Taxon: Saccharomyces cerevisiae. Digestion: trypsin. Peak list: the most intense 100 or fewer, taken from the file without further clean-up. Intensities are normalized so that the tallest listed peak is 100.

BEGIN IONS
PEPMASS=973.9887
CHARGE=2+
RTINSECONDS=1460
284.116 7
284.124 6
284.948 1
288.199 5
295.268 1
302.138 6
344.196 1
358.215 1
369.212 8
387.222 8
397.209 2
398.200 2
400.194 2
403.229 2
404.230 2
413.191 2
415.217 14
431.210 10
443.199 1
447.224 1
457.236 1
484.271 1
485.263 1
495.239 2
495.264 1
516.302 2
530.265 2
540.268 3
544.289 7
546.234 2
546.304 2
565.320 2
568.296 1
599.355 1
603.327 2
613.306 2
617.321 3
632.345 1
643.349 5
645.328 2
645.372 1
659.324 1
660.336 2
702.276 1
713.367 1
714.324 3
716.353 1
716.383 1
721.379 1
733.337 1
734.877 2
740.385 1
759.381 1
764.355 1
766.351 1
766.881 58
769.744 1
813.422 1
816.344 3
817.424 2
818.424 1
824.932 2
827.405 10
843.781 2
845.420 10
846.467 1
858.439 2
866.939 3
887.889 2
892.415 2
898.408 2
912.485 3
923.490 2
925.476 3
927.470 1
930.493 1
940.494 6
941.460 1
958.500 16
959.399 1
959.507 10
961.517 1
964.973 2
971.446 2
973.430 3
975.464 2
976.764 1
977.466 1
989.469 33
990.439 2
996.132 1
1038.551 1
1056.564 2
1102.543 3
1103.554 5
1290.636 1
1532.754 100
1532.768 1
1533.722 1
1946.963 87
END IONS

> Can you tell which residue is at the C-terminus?
Residue: arginine (R).

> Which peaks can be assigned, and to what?
y2	288.199
y3	403.229
y5	617.321
y6	764.355
y7	892.415
y8	989.469
y8++	495.239
y9	1102.543
y12	1532.754
y12++	766.881
y14++	866.939
b3	302.138
b4	415.217
b7	845.420
b8	958.500
y8-CH4SO	925.476
y9-CH4SO	1038.551
y12-CH4SO++	734.877
b3-H2O	284.124
b4-H2O	397.209
b7-H2O	827.405
b8-H2O	940.494
a4	387.222
a7	817.424
precursor-H2O++	964.973
precursor	1946.963
int(IPFW)	544.289
int(PQM(ox)DVD)	702.276
a7 M+1	818.424
b8 M+1	959.507

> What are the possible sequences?
VDSIPFWLPQM(ox)DVDIR [confident, 99%]

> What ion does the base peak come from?
The identity of the m/z 1532.754 peak is y12: the last 12 residues (PFWLPQMDVDIR), charge 1+.

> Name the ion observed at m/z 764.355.
The identity of the m/z 764.355 peak is y6: the last 6 residues (MDVDIR), charge 1+.